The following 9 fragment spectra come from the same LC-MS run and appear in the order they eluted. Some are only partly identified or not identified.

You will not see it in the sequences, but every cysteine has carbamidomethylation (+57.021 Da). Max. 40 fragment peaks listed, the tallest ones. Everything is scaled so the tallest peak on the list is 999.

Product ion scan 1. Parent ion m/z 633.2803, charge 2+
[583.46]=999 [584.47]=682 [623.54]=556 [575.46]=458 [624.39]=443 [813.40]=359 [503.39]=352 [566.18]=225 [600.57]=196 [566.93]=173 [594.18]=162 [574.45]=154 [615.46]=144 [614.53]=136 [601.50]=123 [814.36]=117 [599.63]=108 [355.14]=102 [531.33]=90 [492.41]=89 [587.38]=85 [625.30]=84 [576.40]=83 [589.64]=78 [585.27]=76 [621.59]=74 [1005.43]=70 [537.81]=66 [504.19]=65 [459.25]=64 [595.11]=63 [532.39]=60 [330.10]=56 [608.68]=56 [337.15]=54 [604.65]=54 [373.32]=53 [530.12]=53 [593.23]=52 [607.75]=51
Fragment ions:
* 813.40 = y7
* 814.36 = y7 iso1
* 355.14 = b4-H3PO4
* 492.41 = y9-H2O 2+
* 587.38 = y5
* 459.25 = y4
Interpretation: S[Phospho]PSTPEQGVQR
Confidence: 40%
Other possibilities: SPS[Phospho]TPEQGVQR (30%); SPST[Phospho]PEQGVQR (15%)

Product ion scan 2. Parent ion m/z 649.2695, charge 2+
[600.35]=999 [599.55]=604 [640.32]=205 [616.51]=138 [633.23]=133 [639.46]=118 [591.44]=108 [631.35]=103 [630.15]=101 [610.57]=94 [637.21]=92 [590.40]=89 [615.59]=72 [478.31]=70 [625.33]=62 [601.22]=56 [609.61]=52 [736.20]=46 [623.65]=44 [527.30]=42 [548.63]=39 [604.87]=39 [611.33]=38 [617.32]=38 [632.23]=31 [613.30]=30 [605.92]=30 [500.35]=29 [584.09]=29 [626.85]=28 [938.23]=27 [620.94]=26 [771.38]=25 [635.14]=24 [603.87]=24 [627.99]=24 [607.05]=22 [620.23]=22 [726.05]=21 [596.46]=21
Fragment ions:
* 600.35 = precursor-H3PO4 2+
* 640.32 = precursor-H2O 2+
* 613.30 = b6-H3PO4
* 938.23 = y8
* 771.38 = y7
Interpretation: MLDS[Phospho]PSHTAMK
Confidence: 65%
Other possibilities: MLDSPSHT[Phospho]AMK (20%); MLDSPS[Phospho]HTAMK (15%)

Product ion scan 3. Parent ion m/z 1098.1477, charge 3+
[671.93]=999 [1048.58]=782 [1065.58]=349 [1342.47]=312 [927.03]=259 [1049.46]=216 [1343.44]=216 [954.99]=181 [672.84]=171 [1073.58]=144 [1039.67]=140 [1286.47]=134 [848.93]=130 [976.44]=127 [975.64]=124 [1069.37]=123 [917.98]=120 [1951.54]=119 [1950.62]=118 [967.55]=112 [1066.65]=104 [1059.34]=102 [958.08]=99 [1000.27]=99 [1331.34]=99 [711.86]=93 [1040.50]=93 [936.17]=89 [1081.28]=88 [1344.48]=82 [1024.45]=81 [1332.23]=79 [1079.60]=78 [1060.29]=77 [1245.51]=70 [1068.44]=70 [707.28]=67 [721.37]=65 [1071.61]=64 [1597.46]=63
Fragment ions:
* 671.93 = y14 2+
* 1065.58 = precursor-H3PO4 3+
* 1342.47 = y14
* 927.03 = b20-H3PO4 2+
* 954.99 = y20 2+
* 1286.47 = b27 2+ or b14-H3PO4
* 848.93 = y18 2+
* 975.64 = b21-H3PO4 2+ or b20 2+
* 1069.37 = y23 2+ or y33 3+
* 1951.54 = b20 iso1
* 1950.62 = b20
* 1024.45 = b21 2+
* 1245.51 = y13
* 707.28 = y15 2+
* 721.37 = y7
Interpretation: SS[Phospho]TEARPGTSTAGTPDGPEAPPGPDASPDASFGK
Confidence: 25%
Other possibilities: S[Phospho]STEARPGTSTAGTPDGPEAPPGPDASPDASFGK (10%); SSTEARPGTSTAGT[Phospho]PDGPEAPPGPDASPDASFGK (10%); SSTEARPGTS[Phospho]TAGTPDGPEAPPGPDASPDASFGK (10%)

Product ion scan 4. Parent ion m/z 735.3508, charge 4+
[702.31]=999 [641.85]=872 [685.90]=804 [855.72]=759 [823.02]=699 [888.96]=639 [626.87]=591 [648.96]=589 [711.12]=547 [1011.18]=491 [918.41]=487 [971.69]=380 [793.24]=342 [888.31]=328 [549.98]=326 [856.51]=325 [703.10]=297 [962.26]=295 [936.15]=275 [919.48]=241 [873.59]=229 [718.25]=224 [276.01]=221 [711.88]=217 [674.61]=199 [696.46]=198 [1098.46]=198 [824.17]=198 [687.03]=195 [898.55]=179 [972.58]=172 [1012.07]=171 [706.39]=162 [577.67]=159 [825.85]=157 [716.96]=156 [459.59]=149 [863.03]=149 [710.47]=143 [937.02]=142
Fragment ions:
* 711.12 = precursor-H3PO4 4+
* 1011.18 = y20 2+
* 918.41 = b11
* 962.26 = y19 2+ or y20-H3PO4 2+
* 919.48 = b11 iso1
* 718.25 = b9
* 276.01 = y2
* 898.55 = y18 2+ or b21 2+
* 863.03 = y17 2+ or b20 2+
Interpretation: APAPAAPAAAEPQAEAPAAAASSEQS[Phospho]VAVKE
Confidence: 30%
Other possibilities: APAPAAPAAAEPQAEAPAAAAS[Phospho]SEQSVAVKE (15%); APAPAAPAAAEPQAEAPAAAASS[Phospho]EQSVAVKE (15%)

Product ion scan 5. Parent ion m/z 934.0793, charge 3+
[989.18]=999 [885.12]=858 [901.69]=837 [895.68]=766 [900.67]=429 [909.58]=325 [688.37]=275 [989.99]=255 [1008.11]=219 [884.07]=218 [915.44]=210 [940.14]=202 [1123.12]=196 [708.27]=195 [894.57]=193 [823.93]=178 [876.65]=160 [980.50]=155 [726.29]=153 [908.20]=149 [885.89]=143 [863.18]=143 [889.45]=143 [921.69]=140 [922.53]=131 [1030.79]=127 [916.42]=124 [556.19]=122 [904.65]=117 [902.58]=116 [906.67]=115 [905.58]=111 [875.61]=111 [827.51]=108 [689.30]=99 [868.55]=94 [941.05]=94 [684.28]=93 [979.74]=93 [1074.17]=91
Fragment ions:
* 989.18 = y17 2+
* 901.69 = precursor-H3PO4 3+
* 900.67 = y23 3+
* 688.37 = y6
* 1008.11 = b18-H3PO4 2+
* 1123.12 = y19 2+
* 726.29 = b7-H3PO4
* 556.19 = b5
* 827.51 = y14 2+
* 689.30 = y6 iso1
* 1074.17 = y19-H3PO4 2+
Interpretation: TPEDIST[Phospho]PPEGTKPCLQT[Phospho]PVTSER
Confidence: 45%
Other possibilities: TPEDIS[Phospho]TPPEGTKPCLQT[Phospho]PVTSER (35%); T[Phospho]PEDISTPPEGTKPCLQT[Phospho]PVTSER (5%)

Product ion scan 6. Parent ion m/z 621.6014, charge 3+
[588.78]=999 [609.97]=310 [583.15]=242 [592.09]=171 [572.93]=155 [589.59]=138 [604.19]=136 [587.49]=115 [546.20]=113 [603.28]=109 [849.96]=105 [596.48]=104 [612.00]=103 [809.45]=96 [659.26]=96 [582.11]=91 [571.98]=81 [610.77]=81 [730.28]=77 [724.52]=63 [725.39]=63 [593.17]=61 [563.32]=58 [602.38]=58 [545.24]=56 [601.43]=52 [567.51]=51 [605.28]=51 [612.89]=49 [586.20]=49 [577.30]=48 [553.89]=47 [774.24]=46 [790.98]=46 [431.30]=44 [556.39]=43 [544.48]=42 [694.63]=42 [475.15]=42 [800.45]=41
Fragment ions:
* 588.78 = precursor-H3PO4 3+
* 609.97 = b13-H3PO4 2+
* 546.20 = y5
* 849.96 = b17-H2O 2+
* 809.45 = b16 2+
* 659.26 = y6 or b13 2+
* 582.11 = b6
* 545.24 = b11 2+
* 774.24 = y7
* 475.15 = y4
Interpretation: GQGTAS[Phospho]PGS[Phospho]VSDLAQTVK
Confidence: 35%
Other possibilities: GQGTAS[Phospho]PGSVS[Phospho]DLAQTVK (30%); GQGT[Phospho]AS[Phospho]PGSVSDLAQTVK (10%); GQGT[Phospho]ASPGS[Phospho]VSDLAQTVK (5%)

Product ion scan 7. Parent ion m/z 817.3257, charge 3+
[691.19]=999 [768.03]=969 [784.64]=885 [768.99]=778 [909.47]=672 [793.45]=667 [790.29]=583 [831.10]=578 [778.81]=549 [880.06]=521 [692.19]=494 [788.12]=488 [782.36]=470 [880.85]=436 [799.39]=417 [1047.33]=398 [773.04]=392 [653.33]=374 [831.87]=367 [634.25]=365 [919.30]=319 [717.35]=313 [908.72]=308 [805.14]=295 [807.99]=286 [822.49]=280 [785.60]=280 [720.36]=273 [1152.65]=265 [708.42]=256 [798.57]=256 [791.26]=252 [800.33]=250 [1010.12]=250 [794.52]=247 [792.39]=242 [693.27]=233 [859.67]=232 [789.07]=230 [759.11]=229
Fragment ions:
* 691.19 = y7
* 784.64 = precursor-H3PO4 3+
* 790.29 = y8
* 692.19 = y7 iso1
* 1047.33 = y11
* 653.33 = b11-H3PO4 2+ or b5
* 634.25 = y6
* 919.30 = y9
* 717.35 = b13-H3PO4 2+
* 908.72 = b16 2+
* 1152.65 = b21 2+
* 791.26 = y8 iso1
Interpretation: RDS[Phospho]LTS[Phospho]PEDELGAEVGDEAGDK
Confidence: 55%
Other possibilities: RDSLT[Phospho]S[Phospho]PEDELGAEVGDEAGDK (25%); RDS[Phospho]LT[Phospho]SPEDELGAEVGDEAGDK (10%)

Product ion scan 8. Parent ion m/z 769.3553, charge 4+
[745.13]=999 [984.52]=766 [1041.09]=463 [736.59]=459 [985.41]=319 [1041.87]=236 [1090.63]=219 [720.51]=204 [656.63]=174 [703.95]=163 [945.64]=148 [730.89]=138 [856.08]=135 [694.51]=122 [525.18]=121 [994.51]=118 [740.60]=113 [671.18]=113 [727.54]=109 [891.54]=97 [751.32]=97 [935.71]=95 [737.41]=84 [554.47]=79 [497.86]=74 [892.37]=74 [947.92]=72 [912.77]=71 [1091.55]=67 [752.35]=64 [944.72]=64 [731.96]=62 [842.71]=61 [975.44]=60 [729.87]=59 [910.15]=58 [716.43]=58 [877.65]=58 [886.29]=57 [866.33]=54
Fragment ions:
* 745.13 = precursor-H3PO4 4+
* 984.52 = y17 2+
* 1041.09 = y18 2+
* 1090.63 = y19 2+ or b10-NH3
* 656.63 = y17 3+
* 694.51 = y18 3+
* 994.51 = b9
* 671.18 = y11 2+
* 727.54 = y19 3+
* 935.71 = y16 2+ or y17-H3PO4 2+
* 554.47 = b10 2+
* 497.86 = b9 2+
* 975.44 = y17-H2O 2+
* 886.29 = y8
Interpretation: IKPVTENLVLPSHTGFCQS[Phospho]S[Phospho]GDEALSK
Confidence: 25%
Other possibilities: IKPVTENLVLPSHTGFCQS[Phospho]SGDEALS[Phospho]K (20%); IKPVTENLVLPSHTGFCQSS[Phospho]GDEALS[Phospho]K (10%); IKPVTENLVLPSHT[Phospho]GFCQSS[Phospho]GDEALSK (5%)

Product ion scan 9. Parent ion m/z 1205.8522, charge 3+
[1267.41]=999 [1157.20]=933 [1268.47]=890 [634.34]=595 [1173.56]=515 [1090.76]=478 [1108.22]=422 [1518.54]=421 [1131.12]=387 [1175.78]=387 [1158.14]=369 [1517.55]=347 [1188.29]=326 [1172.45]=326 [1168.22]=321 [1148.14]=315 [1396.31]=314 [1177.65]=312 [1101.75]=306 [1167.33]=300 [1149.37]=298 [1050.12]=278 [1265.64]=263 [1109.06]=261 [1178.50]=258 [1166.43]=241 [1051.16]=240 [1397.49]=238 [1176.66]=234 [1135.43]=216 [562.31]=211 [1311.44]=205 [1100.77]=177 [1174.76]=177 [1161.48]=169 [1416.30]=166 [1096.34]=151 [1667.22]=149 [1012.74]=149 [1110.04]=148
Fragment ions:
* 1267.41 = y15
* 1268.47 = y15 iso1
* 634.34 = y15 2+
* 1173.56 = precursor-H3PO4 3+
* 1517.55 = b13
* 1172.45 = b10
* 1396.31 = y16
* 1101.75 = b19-H2O 2+
* 1050.12 = y22 2+
* 1166.43 = b20-H2O 2+ or b20-NH3 2+
* 1397.49 = y16 iso1
* 1100.77 = y23 2+
* 1096.34 = y13-NH3
Interpretation: LIPLDEECAMDETPYVETLEPGGSGGS[Phospho]PDGAGGSK
Confidence: 45%
Other possibilities: LIPLDEECAMDETPYVETLEPGGS[Phospho]GGSPDGAGGSK (10%); LIPLDEECAMDETPYVETLEPGGSGGSPDGAGGS[Phospho]K (5%)

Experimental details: The sample was prepared from Mus musculus. Hippocampus lysed in 2% SDS with protease/phosphatase inhibitors, FASP digestion with LysC/trypsin, C18 desalting, TiO2 phosphopeptide enrichment; 300 ng injected, randomized; NanoAcquity UPLC with Orbitrap Elite LC-MS/MS. Sample details: material: hippocampus; time: 9 months of age; extract: TiO2-enriched phosphopeptides. Protein digestion was performed with trypsin. MS2 spectra: CID, acquired on LTQ Orbitrap Elite. Fragment tolerance: 0.5 m/z.